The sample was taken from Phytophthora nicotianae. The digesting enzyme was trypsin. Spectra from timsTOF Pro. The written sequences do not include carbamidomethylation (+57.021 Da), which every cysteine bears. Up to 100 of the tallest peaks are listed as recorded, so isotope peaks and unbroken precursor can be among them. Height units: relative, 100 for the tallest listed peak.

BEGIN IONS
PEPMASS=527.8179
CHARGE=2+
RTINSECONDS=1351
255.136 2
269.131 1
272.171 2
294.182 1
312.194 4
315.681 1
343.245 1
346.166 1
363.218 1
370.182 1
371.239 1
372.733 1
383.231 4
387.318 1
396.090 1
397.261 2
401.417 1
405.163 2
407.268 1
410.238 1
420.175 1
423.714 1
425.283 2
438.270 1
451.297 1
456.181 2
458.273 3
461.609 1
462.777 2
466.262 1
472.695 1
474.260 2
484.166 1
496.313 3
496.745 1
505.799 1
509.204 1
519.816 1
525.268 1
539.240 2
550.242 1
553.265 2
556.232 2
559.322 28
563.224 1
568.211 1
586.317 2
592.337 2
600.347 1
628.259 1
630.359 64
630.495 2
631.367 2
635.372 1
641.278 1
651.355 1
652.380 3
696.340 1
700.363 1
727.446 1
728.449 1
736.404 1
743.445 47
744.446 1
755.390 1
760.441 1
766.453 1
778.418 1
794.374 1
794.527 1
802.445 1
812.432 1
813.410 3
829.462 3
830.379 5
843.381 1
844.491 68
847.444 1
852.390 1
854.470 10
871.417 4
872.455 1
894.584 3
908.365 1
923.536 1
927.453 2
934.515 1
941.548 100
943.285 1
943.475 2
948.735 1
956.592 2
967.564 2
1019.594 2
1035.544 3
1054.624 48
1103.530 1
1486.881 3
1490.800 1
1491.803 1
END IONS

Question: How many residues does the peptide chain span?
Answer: Number of residues: 10.

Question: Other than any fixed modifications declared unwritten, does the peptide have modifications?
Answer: Negative.

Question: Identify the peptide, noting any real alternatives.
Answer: IPTIATSVPR
Est. probability: 0.99

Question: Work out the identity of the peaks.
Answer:
272.171  y2
294.182  b3-18
312.194  b3
315.681  y6^2
363.218  y7-18^2
371.239  y3
383.231  internal PTIA
407.268  b4-18
425.283  b4
458.273  y4
496.313  b5
559.322  y5
630.359  y6
631.367  y6 M+1
743.445  y7
744.446  y7 M+1
844.491  y8
923.536  y9-18
941.548  y9
1054.624  p